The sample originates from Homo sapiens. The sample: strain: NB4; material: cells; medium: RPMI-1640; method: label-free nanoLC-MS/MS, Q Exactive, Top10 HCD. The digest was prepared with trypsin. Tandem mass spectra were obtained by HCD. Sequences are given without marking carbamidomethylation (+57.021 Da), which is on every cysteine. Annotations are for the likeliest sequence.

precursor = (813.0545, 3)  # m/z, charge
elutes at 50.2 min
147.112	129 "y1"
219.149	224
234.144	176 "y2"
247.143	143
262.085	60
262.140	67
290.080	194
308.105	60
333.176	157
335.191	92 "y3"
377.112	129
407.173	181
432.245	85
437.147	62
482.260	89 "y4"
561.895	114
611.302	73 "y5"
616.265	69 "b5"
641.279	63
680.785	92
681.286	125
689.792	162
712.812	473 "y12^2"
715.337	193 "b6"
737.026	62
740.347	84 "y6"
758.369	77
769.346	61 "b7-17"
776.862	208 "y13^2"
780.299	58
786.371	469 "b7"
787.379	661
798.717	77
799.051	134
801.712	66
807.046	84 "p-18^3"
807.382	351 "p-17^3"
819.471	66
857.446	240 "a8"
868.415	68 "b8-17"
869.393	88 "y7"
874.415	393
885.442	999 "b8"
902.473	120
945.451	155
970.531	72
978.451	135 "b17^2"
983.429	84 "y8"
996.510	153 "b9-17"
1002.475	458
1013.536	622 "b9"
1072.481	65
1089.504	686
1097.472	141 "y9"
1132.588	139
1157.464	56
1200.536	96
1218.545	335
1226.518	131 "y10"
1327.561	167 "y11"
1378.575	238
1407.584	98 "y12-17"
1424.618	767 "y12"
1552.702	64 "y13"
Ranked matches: {"[+43.0058]-ADRETVAVKPTENNEEEFTSK": 0.99}
Modified residues: carbamylation on the N-terminus | Theoretical neutral mass: 2436.1405 Da | Share of listed intensity explained: 52% | Cleavages seen: 16 of 20 | Source protein: Eukaryotic translation initiation factor 5B (EIF5B, O60841) | Location: 74-94 | Observed mass: 2436.142 Da